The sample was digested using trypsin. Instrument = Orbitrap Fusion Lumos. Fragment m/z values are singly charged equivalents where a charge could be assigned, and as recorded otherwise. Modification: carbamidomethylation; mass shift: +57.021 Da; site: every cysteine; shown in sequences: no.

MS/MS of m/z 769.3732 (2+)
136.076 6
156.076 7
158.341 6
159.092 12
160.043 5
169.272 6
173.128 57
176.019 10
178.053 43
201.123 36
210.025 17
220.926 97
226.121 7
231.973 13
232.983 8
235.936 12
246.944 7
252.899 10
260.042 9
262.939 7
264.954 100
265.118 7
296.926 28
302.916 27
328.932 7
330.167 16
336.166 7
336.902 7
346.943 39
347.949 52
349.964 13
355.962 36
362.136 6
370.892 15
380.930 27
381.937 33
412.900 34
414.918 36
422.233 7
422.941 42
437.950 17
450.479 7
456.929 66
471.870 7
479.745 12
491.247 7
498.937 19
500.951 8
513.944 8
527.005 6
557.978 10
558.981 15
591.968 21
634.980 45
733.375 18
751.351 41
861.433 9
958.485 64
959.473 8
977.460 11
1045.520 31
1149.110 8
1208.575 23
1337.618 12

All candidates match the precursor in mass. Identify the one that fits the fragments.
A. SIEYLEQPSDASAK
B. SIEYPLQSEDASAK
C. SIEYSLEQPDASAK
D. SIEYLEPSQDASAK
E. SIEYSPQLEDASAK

E
Matched b and y fragment ions: 6 for A, 6 for B, 8 for C, 6 for D and 10 for E.

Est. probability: 99%
Annotated peaks:
136.076 → imm. Y
173.128 → a2
201.123 → b2
330.167 → b3
479.745 → y9 2+
491.247 → y5
733.375 → y7
861.433 → y8
958.485 → y9
1045.520 → y10
1208.575 → y11
1337.618 → y12